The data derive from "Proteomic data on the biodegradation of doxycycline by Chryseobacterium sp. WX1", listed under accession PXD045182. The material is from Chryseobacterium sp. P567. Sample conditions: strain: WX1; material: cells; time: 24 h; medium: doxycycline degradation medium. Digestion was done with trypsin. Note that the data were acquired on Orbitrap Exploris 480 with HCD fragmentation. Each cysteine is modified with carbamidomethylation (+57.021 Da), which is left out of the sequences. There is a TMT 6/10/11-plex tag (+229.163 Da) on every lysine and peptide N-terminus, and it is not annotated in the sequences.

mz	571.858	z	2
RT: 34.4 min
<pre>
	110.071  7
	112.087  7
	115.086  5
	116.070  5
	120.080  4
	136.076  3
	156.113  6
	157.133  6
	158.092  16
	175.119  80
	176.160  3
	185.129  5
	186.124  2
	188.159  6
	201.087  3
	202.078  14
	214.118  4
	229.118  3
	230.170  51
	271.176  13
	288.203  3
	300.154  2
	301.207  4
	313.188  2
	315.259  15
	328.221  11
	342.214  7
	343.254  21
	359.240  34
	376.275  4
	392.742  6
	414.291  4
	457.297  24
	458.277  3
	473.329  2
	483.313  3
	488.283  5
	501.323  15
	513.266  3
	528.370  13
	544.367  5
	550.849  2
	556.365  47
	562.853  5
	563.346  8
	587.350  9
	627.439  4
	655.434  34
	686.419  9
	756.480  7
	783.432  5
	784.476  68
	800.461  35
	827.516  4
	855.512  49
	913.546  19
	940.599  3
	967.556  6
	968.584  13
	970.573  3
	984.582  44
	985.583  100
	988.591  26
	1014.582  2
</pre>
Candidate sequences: {"LNVVEALR": 0.99}
Mods: only the fixed ones
Molecular formula: C48[13C]4H92N13[15N]O14
Bonds covered: 7 of 7
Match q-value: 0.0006
Neutral mass: 1141.701 Da
Order not fixed by the main ion series: none
Labelled peaks:
<pre>
	110.071  7 ?
	112.087  7 imm(R-NH3)
	115.086  5 ?
	116.070  5 ?
	120.080  4 ?
	136.076  3 ?
	156.113  6 ?
	157.133  6 int(AL-CO)
	158.092  16 y1-NH3
	175.119  80 y1
	176.160  3 ?
	185.129  5 int(AL)
	186.124  2 int(NV-CO)
	188.159  6 ?
	201.087  3 int(EA)
	202.078  14 ?
	214.118  4 int(NV)
	229.118  3 int(VE)
	230.170  51 intact tag
	271.176  13 y2-NH3
	288.203  3 y2
	300.154  2 int(VEA)
	301.207  4 ?
	313.188  2 int(NVV)
	315.259  15 a1
	328.221  11 ?
	342.214  7 y3-NH3
	343.254  21 b1
	359.240  34 y3
	376.275  4 ?
	392.742  6 ?
	414.291  4 ?
	457.297  24 b2
	458.277  3 ?
	473.329  2 ?
	483.313  3 ?
	488.283  5 y4
	501.323  15 ?
	513.266  3 ?
	528.370  13 a3
	544.367  5 ?
	550.849  2 ?
	556.365  47 b3
	562.853  5 prec-H2O++
	563.346  8 prec-NH3++
	587.350  9 y5
	627.439  4 a4
	655.434  34 b4
	686.419  9 y6
	756.480  7 a5
	783.432  5 y7-NH3
	784.476  68 b5
	800.461  35 y7
	827.516  4 a6
	855.512  49 b6
	913.546  19 ?
	940.599  3 ?
	967.556  6 ?
	968.584  13 ?
	970.573  3 ?
	984.582  44 ?
	985.583  100 ?
	988.591  26 ?
	1014.582  2 ?
</pre>